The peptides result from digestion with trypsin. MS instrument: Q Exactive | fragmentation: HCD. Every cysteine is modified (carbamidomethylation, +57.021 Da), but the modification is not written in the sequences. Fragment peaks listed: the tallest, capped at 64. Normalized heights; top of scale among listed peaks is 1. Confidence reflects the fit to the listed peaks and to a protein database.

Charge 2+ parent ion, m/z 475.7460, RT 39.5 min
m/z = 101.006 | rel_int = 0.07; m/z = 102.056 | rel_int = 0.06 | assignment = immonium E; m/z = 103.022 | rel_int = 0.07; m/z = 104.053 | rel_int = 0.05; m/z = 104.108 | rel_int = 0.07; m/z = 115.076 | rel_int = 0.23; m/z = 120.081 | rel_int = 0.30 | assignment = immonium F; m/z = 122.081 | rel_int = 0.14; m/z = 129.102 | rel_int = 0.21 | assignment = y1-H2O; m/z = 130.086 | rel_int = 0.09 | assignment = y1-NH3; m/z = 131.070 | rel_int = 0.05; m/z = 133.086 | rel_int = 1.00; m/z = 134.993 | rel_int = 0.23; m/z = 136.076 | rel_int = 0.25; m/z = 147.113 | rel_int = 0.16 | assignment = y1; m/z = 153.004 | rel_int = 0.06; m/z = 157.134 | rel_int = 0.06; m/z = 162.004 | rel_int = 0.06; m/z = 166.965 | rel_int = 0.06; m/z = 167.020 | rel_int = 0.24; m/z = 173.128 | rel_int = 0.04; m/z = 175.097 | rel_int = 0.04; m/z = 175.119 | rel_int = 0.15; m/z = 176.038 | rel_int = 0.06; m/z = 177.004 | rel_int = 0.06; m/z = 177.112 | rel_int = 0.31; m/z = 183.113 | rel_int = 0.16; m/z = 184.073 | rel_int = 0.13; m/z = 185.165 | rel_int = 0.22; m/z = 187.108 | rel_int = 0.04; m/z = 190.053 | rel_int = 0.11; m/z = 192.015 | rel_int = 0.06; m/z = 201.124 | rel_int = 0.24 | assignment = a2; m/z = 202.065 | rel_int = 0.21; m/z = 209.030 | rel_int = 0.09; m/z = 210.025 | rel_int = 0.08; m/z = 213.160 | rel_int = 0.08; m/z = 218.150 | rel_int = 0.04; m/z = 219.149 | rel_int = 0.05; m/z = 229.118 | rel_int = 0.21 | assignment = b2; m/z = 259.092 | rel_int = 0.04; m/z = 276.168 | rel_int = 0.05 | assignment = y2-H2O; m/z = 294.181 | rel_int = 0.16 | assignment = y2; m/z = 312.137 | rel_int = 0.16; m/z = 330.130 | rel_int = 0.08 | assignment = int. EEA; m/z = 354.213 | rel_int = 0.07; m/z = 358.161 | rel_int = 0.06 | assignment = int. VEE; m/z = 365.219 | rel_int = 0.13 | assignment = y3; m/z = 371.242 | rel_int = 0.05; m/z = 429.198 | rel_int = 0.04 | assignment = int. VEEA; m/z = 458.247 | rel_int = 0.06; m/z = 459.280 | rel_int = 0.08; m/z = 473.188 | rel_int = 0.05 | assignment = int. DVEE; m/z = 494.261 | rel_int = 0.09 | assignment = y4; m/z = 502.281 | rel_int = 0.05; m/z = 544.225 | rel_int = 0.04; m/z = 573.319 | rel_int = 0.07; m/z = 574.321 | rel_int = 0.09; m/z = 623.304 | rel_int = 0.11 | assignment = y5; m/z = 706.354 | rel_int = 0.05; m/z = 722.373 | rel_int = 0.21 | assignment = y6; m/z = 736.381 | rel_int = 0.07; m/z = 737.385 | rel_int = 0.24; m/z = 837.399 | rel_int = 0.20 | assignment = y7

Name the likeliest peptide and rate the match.
LDVEEAFK, high, 99%

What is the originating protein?
SH3 domain-containing protein (BOX15_Mlig018154g1, A0A267GU25), residues 2351 to 2358; it is shared, with other genes numbering 3.

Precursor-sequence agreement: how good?
Taking 475.7451 as the calculated m/z, the error equals +1.9 ppm.